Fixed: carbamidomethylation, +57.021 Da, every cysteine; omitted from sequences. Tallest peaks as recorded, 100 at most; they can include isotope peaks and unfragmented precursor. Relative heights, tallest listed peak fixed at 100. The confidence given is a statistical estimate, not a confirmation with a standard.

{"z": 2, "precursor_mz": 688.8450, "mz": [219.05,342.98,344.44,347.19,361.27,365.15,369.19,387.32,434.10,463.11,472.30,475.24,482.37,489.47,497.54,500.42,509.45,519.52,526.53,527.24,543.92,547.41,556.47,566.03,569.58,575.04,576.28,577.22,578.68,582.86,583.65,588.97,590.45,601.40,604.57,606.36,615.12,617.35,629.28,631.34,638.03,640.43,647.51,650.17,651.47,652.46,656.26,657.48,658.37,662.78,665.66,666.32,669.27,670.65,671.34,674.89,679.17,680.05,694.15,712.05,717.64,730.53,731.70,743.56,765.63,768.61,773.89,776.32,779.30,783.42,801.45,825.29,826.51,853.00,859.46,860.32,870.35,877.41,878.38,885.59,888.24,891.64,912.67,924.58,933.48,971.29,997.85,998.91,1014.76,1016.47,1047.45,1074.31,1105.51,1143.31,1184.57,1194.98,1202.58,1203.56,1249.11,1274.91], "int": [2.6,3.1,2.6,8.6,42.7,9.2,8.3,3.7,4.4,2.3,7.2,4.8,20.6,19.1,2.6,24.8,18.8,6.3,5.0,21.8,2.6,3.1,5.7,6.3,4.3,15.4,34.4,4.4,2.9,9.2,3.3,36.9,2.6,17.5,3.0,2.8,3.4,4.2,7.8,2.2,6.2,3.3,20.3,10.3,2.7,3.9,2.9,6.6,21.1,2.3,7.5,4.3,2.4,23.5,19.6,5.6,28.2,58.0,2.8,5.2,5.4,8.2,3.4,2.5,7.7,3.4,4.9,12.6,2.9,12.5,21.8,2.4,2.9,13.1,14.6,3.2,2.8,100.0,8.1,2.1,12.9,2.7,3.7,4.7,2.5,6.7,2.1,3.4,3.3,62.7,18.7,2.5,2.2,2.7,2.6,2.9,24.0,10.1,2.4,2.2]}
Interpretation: DLTGITEASQWR
Match probability: 0.99
Other contenders: none close
Elemental formula: C59H93N17O21
Theoretical neutral mass: 1375.6732 Da
Mass error: +1.6 ppm
Intensity explained: 57%
Cleavages seen: 10 of 11
Species: Serendipita vermifera
Observed mass: 1375.675 Da
Termini: one end was not made by the enzyme
Order not shown by the fragments: D1-L2
Peak assignments: 361.27 (y2+) | 489.47 (y3+) | 576.28 (y4+) | 647.51 (y5+) | 776.32 (y6+) | 877.41 (y7+) | 1047.45 (y9+) | 575.04 (y10++) | 387.32 (b4+) | 500.42 (b5+) | 601.40 (b6+) | 730.53 (b7+) | 801.45 (b8+) | 888.24 (b9+) | 1016.47 (b10+) | 1202.58 (b11+) | 629.28 (y5-H2O+) | 859.46 (y7-H2O+) | 369.19 (b4-H2O+) | 482.37 (b5-H2O+) | 783.42 (b8-H2O+) | 870.35 (b9-H2O+) | 1184.57 (b11-H2O+) | 680.05 (parent-H2O++) | 577.22 (y4+ 13C) | 731.70 (b7+ 13C) | 878.38 (y7+ 13C) | 1203.56 (b11+ 13C)

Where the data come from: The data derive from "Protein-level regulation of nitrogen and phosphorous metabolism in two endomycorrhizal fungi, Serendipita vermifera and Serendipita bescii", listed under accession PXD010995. Source organism: Serendipita vermifera MAFF 305830. The sample: method: 2D LC-MS/MS, LTQ Orbitrap. Digest: trypsin. Fragment tolerance: 0.5 m/z.